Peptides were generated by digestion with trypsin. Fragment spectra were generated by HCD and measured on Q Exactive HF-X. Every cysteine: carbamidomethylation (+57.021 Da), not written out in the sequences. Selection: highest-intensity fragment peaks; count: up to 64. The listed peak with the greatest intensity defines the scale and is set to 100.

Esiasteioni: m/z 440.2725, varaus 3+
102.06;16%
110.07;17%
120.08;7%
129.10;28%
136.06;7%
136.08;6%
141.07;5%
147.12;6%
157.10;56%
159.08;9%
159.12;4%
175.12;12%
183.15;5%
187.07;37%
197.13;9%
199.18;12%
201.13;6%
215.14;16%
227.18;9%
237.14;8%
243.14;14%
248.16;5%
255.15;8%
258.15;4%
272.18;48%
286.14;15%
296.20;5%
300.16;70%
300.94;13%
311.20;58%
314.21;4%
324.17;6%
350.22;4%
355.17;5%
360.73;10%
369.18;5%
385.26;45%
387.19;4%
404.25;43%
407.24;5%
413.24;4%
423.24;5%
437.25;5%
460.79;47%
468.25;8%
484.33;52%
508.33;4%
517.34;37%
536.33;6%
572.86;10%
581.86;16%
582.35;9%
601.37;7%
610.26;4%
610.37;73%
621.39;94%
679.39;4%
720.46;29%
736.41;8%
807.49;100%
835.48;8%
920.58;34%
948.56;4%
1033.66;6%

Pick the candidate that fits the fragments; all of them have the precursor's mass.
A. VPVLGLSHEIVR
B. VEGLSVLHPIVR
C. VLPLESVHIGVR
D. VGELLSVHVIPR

(D)
b and y ions with a match: 4 for A, 11 for B, 2 for C and 19 for D.

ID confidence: confident, 99%
Ion assignments: y1 +R (175.12), y2 +P (272.18), y3 +I (385.26), y4 +V (484.33), y5 +H (621.39), y5(2+) (311.20), y6 +V (720.46), y6(2+) (360.73), y7 +S (807.49), y7(2+) (404.25), y8 +L (920.58), y8(2+) (460.79), y9 +L (1033.66), y9(2+) (517.34), y10(2+) +E (581.86), y11(2+) +G (610.37), b2 +VG (157.10), b3 +E (286.14), b8 (835.48), y2-17 (255.15), y9-18(2+) (508.33), y10-18(2+) (572.86), y11-18(2+) (601.37), a2 (129.10), a3 (258.15), int(GE-28) (159.08), int(GE) (187.07), int(LL-28) (199.18), int(LS) (201.13), int(EL-28) (215.14), int(LL) (227.18), int(VH) (237.14), int(EL) (243.14), int(LLS-18) (296.20), int(GEL) (300.16), int(LLS) (314.21), int(SVH) (324.17), int(HVI) (350.22), int(GELL) (413.24), int(SVHV) (423.24), int(LSVH) (437.25), E immonium (102.06), H immonium (110.07)